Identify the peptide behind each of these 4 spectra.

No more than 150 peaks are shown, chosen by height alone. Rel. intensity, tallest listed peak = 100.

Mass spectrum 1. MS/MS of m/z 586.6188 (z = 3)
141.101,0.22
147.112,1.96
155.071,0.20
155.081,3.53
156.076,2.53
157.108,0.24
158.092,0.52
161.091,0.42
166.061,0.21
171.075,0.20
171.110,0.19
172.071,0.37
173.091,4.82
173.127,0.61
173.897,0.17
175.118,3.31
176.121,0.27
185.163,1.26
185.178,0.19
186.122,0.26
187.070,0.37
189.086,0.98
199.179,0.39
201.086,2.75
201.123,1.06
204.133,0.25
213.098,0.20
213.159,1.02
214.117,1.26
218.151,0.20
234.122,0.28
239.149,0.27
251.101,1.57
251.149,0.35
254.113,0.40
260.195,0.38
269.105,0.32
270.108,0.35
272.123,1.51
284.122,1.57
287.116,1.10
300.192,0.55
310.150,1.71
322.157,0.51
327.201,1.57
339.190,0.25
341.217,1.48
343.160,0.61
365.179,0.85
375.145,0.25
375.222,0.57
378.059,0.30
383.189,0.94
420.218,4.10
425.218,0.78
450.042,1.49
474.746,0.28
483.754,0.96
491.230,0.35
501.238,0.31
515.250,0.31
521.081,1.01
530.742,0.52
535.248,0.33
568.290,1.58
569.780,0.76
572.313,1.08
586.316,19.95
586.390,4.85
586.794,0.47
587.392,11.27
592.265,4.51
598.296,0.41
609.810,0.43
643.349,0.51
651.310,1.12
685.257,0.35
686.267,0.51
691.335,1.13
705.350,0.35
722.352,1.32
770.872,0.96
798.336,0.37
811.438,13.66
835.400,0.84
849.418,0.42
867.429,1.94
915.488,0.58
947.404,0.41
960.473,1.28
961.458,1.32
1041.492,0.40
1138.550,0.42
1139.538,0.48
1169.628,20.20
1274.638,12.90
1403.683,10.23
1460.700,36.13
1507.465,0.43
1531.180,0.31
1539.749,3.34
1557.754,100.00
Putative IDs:
1. AEPGEGTRPATVGDSSAR [near certain, 99%]
Stretches of unproven order: A1-E2, G6-R8, P9-T11, S15-A17
Ion assignments:
  155.081 int. PG
  157.108 y1-H2O
  158.092 y1-NH3
  173.091 a2
  173.127 int. TV-CO
  175.118 y1
  176.121 y1 isotope
  187.070 int. GE
  201.086 b2
  201.123 int. TV
  272.123 int. VGD
  284.122 int. EPG
  420.218 y4
  535.248 y5
  592.265 y6
  691.335 y7
  770.872 y16-NH3++
  960.473 y10
  1274.638 y13
  1403.683 y14
  1460.700 y15
  1539.749 y16-H2O
  1557.754 y16

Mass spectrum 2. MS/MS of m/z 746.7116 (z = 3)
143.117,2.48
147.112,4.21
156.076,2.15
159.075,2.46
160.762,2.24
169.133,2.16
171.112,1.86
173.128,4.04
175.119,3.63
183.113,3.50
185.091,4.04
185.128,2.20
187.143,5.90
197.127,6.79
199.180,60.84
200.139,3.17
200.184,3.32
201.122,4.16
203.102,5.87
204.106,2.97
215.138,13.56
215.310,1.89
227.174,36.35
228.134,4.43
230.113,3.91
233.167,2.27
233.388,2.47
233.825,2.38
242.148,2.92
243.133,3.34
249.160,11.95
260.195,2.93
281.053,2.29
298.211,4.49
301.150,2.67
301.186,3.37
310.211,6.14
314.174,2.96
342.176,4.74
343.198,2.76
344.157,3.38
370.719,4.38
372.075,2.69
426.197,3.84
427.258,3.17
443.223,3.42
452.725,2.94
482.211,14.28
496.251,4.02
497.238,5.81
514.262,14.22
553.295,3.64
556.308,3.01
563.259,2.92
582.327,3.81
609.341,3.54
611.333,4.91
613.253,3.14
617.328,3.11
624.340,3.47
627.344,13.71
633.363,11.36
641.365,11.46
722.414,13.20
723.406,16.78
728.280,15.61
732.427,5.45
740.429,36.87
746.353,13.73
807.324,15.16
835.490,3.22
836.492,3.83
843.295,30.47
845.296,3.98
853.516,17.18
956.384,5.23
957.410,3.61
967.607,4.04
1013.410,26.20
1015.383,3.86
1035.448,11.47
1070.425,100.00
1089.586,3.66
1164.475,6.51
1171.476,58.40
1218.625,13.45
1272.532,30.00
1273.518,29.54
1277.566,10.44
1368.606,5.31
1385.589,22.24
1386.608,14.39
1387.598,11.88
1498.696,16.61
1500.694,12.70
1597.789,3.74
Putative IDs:
1. ILATGANVILTTGGIDDMC[Cysteinyl]LK [very likely, 90%]
Stretches of unproven order: T4-N7
Ion assignments:
  143.117 int. GI-CO
  147.112 y1
  159.075 int. TG
  171.112 int. GI
  185.091 int. TT-H2O
  185.128 int. LA
  187.143 int. LT-CO
  197.127 int. LT-H2O
  199.180 a2
  200.184 a2 isotope
  203.102 int. TT
  215.138 int. LT
  227.174 b2
  228.134 int. GGI
  230.113 int. ATG
  260.195 y2
  298.211 b3
  301.150 int. ATGA
  342.176 int. GANV
  343.198 int. LATG
  344.157 int. TGAN
  482.211 y3
  613.253 y4
  624.340 b7-NH3
  641.365 b7
  722.414 b8-H2O
  723.406 b8-NH3
  728.280 y5
  740.429 b8
  835.490 b9-H2O
  836.492 b9-NH3
  843.295 y6
  853.516 b9
  956.384 y7
  1013.410 y8
  1070.425 y9
  1171.476 y10
  1272.532 y11
  1368.606 y12-NH3
  1385.589 y12
  1498.696 y13
  1597.789 y14

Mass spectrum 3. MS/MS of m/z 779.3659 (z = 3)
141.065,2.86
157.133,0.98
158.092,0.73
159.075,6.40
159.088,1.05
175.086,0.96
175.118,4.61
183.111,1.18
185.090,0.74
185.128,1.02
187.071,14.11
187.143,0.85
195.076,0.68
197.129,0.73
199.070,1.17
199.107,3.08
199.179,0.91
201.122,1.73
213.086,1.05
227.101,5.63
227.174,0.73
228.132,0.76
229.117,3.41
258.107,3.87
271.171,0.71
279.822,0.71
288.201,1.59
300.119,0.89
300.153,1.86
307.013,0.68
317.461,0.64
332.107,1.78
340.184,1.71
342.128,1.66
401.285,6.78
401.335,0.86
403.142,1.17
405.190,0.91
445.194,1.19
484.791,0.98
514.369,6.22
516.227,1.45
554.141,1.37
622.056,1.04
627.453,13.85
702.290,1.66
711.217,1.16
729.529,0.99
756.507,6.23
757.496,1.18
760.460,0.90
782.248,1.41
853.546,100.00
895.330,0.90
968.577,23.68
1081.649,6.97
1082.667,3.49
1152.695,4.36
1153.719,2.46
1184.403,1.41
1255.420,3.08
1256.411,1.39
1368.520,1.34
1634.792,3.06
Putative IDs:
1. GEASEDLC[Cysteinyl]EMALDPELLLLR [very likely, 85%]
2. another sequence or form [long shot, 15%]
Stretches of unproven order: G1-E2, S4-L7, C8-M10, P14-E15
Ion assignments:
  157.133 int. AL-CO
  158.092 y1-NH3
  159.075 a2
  175.118 y1
  185.090 int. DP-CO
  185.128 int. AL
  187.071 b2
  199.107 int. PE-CO
  199.179 int. LL-CO
  201.122 int. DL-CO
  213.086 int. DP
  227.101 int. PE
  227.174 int. LL
  229.117 int. DL
  258.107 b3
  271.171 y2-NH3
  288.201 y2
  300.153 int. ALD
  332.107 int. SED
  340.184 int. PEL
  342.128 int. DPE
  401.285 y3
  403.142 int. ASED
  445.194 int. SEDL
  484.791 y8++
  514.369 y4
  554.141 int. C[Cysteinyl]EMA
  627.453 y5
  702.290 b7
  853.546 y7
  968.577 y8
  1081.649 y9
  1152.695 y10
  1255.420 b11
  1368.520 b12
  1634.792 y13

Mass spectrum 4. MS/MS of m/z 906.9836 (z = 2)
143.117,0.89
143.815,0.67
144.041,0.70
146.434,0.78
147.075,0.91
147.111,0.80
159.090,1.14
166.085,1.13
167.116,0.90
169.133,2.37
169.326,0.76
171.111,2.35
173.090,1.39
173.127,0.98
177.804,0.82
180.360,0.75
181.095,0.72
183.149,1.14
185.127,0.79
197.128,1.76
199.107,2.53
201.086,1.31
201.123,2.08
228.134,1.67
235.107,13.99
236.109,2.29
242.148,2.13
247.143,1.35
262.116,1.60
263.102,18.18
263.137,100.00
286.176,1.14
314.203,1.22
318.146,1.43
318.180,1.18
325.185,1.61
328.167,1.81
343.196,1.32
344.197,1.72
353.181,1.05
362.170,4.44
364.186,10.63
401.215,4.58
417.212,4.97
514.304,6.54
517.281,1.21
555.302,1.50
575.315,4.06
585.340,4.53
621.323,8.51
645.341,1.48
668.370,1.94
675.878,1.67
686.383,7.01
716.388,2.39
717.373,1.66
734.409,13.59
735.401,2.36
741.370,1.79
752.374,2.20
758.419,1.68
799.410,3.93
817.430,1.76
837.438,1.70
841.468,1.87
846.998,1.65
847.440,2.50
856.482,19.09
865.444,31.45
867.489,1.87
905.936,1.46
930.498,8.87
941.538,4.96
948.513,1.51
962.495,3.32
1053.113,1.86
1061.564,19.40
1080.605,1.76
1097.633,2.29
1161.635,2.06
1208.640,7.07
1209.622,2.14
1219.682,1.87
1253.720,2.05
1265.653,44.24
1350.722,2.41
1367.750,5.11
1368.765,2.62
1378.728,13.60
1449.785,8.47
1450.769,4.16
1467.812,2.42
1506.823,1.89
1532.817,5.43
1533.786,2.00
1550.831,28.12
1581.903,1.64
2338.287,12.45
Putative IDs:
1. KYETVIMPVFGIATPF [near certain, 99%]
Stretches of unproven order: K1-V5
Ion assignments:
  143.117 int. GI-CO
  166.085 y1
  169.133 int. PV-CO
  171.111 int. GI
  173.090 int. AT
  173.127 int. TV-CO
  181.095 int. TP-H2O
  185.127 int. IA
  197.128 int. PV
  199.107 int. TP
  201.123 int. TV
  242.148 int. GIA
  247.143 int. VF
  263.137 y2
  286.176 int. IAT
  314.203 int. TVI
  318.180 int. FGI
  328.167 int. MPV
  343.196 int. GIAT
  344.197 int. VIM
  364.186 y3
  401.215 int. PVFG
  417.212 y4-H2O
  585.340 int. PVFGIA
  621.323 b5
  716.388 b6-H2O
  717.373 b6-NH3
  734.409 b6
  847.440 b7-H2O
  865.444 b7
  930.498 y9-H2O
  948.513 y9
  962.495 b8
  1061.564 b9
  1208.640 b10
  1265.653 b11
  1378.728 b12
  1449.785 b13
  1532.817 b14-H2O
  1533.786 b14-NH3
  1550.831 b14

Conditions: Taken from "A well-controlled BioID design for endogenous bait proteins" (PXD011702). In terms of species, the sample is from Homo sapiens. The study develops a BioID proximity-labelling design for endogenous p53 in which a T2A-BirA* module is knocked into the TP53 locus and a base editor converts T2A cleavage into a p53-BirA* fusion, giving isogenic control and bait populations. Endogenous-design samples are compared with forced overexpression of p53-BirA* and parental controls by label-free quantification after doxorubicin treatment, in biological triplicate. Enzyme: trypsin. Spectrometer: Q Exactive. Peaks come from MaxQuant's processed lists, in which most multiply charged fragments are given as 1+.